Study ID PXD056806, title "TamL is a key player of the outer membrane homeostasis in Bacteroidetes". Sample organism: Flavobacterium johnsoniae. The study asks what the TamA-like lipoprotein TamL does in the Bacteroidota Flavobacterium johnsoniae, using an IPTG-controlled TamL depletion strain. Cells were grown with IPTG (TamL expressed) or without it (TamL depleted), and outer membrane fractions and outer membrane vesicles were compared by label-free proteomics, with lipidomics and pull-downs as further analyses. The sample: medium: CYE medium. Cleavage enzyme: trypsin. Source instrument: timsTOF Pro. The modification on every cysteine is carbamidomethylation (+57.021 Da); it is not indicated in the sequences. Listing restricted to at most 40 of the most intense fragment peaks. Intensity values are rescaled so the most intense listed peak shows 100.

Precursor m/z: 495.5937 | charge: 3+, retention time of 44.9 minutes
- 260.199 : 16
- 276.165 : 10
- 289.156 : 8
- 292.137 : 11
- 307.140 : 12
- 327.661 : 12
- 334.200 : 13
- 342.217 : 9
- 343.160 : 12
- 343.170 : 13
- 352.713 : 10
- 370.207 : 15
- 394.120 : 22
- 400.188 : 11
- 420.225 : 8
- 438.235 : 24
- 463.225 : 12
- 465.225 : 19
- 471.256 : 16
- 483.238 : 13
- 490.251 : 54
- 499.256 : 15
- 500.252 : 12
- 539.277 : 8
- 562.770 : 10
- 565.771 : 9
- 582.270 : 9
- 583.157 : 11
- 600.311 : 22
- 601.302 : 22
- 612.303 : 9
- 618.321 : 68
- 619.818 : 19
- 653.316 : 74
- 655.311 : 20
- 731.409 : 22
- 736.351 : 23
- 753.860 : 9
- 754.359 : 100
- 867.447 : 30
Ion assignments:
m/z 260.199: y2 +LK
m/z 490.251: y4 +DD
m/z 653.316: y5 +Y
m/z 754.359: y6 +T
m/z 867.447: y7 +I
m/z 276.165: b2 +FK
m/z 618.321: b6
m/z 731.409: b7 +I
m/z 736.351: y6-H2O
m/z 500.252: b5-NH3
m/z 600.311: b6-H2O
m/z 601.302: b6-NH3
m/z 343.160: internal PGST
m/z 370.207: internal KPGS
First choice: FKPGSTITYDDLK
P(correct): 99%
Chemical formula: C68H105N15O22
Theoretical neutral mass: 1483.7559 Da
Precursor error: +2.3 ppm
Intensity explained: 59%